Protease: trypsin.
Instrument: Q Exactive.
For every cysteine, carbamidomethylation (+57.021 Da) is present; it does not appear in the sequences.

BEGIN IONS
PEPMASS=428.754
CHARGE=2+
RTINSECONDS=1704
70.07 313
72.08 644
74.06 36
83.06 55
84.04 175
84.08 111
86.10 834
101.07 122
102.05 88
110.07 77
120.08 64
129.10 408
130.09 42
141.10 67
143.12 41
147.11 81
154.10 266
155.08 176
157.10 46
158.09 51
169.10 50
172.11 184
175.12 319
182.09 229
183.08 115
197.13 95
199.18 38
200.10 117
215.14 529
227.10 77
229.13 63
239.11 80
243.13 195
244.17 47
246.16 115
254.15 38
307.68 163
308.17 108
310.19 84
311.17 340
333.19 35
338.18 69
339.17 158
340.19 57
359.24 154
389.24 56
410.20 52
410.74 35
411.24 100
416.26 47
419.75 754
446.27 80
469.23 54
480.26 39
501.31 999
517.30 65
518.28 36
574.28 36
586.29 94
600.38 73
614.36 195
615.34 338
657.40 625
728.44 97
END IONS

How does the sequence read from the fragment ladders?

The 2+ precursor at m/z 428.754 corresponds to a neutral mass of 855.493 Da.

From the C-terminus, the y series, with water plus one proton (19.018) as its origin:
y1 175.12: +156.10 = R
y2 246.16: +71.04 = A
y3 359.24: +113.08 = L/I
y5 501.31: +142.07 = maybe A + A
y6 600.38: +99.07 = V
y7 657.40: +57.02 = G
y8 728.44: +71.04 = A
From the last y ion to the whole peptide (MH+): 128.06 = Q

Sequence with mass gaps: QAGV<142.07>LAR. Mass does not tell L from I, so L stands for either.

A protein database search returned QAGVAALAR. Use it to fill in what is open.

142.07 Da is AA, whose residues add up to 142.074.
The peptide's calculated mass is 855.493 Da.

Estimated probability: 99%
Annotated peaks: 175.12 y1+, 246.16 y2+, 359.24 y3+, 501.31 y5+, 600.38 y6+, 657.40 y7+, 728.44 y8+, 200.10 b2+, 158.09 y1-NH3+, 182.09 b2-H2O+, 183.08 b2-NH3+, 239.11 b3-H2O+, 338.18 b4-H2O+, 339.17 b4-NH3+, 410.20 b5-NH3+, 480.26 b6-H2O+, 101.07 a1+, 172.11 a2+, 229.13 a3+, 419.75 parent-H2O++, 129.10 internal GV-CO, 157.10 internal GV, 72.08 imm V, 84.04 imm Q-NH3, 86.10 imm L/I
Probable co-eluting peptide: LEPELEK, 2+, precursor 429.23. Ions: 147.11 y1+, 243.13 b2+, 340.19 b3+, 389.24 y3+, 469.23 b4+, 518.28 y4+, 615.34 y5+